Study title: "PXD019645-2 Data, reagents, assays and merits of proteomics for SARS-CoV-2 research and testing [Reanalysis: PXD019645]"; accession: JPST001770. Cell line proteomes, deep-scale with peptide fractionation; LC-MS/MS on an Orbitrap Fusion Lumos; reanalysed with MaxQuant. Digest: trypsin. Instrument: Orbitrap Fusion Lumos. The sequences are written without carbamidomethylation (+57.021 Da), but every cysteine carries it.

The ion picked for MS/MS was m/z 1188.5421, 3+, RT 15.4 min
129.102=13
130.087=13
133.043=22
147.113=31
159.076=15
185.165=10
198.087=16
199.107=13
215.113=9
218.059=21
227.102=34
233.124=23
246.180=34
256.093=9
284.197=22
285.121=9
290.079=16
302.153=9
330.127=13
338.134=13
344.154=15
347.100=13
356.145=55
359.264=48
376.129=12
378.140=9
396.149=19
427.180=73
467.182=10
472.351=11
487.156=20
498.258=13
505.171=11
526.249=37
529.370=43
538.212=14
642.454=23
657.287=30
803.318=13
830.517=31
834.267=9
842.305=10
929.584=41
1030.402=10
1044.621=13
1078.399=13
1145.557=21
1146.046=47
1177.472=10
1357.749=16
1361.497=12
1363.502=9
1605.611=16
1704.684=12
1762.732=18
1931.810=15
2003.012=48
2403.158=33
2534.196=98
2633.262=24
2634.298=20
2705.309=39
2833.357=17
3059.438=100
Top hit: GTGCEPEEAVMIGDDCRDDVGGAQDVGMLGILVK, 0.99
PTMs: only the fixed ones; Error: -0.1 ppm; Matched intensity: 75%; Bonds covered: 19 of 33; Measured neutral mass: 3562.604 Da; Residues whose order the peaks leave open: G1-T2, G3-C4, P6-E7, E8-A9, G13-D15, C16-V20, G21-Q24, G27-M28
Assignments: 129.102: y1-H2O, 130.087: y1-NH3, 133.043: imm C(cam), 147.113: y1, 159.076: b2, 198.087: b3-H2O, 199.107: int EP-CO, 218.059: int GC, 227.102: int EP, 246.180: y2, 284.197: int LGI, 290.079: int CE, 302.153: int AVM, 330.127: int EEA, 338.134: int EPE-H2O, 347.100: int GCE, 356.145: int EPE, 359.264: y3, 376.129: b4, 427.180: int PEEA, 472.351: y4, 487.156: b5-H2O, 505.171: b5, 526.249: int PEEAV, 529.370: y5, 642.454: y6, 657.287: int PEEAVM, 830.517: y8, 842.305: b8-H2O, 929.584: y9, 1030.402: b10, 1044.621: y10, 1145.557: y22(2+), 1357.749: y14, 2003.012: y19, 2403.158: y23, 2534.196: y24, 2633.262: y25, 2833.357: y27, 3059.438: y29